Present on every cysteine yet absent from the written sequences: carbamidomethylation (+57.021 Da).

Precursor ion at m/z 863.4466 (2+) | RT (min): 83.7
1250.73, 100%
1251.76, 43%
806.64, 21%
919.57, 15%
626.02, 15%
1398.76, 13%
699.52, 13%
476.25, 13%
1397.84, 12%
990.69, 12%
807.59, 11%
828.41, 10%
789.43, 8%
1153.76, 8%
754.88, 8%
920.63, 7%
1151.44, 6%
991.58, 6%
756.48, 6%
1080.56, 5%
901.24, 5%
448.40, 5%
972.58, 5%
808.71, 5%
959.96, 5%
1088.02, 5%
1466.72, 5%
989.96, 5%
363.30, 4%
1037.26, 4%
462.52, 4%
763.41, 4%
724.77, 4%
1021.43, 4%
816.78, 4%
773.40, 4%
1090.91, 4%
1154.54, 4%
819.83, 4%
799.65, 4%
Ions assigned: 462.52 y_4+; 806.64 y_7+; 919.57 y_8+; 990.69 y_9+; 1153.76 y_10+; 1250.73 y_11+; 626.02 y_11++; 1397.84 y_12+; 699.52 y_12++; 763.41 y_13++; 476.25 b_4+; 1080.56 b_9+; 1466.72 b_13+; 972.58 y_9-H2O+; 448.40 a_4+; 789.43 b_7-H2O+ or y_7-NH3+; 991.58 y_9+ isotope; 1251.76 y_11+ isotope; 1398.76 y_12+ isotope
Leading candidate: LSQFPYALCALSDLK
Chance of being right: 99%
Modified residues: only the fixed ones
Monoisotopic mass: 1724.8807 Da
Intensity explained: 73%
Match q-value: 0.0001
Protein: Leucine-rich repeat and death domain-containing protein 1 (CYP51A1, A0A8V0XNM8)
Observed mass: 1724.879 Da
Order not fixed by the main ion series: L1-S2, A10-L11, S12-D13, L14-K15

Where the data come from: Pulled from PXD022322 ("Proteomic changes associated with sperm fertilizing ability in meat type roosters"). Taxon: Gallus gallus. enzyme=trypsin. Mass spectrometer used: LTQ Orbitrap Velos. Fragments were measured at unit resolution, so match them within 0.5 m/z.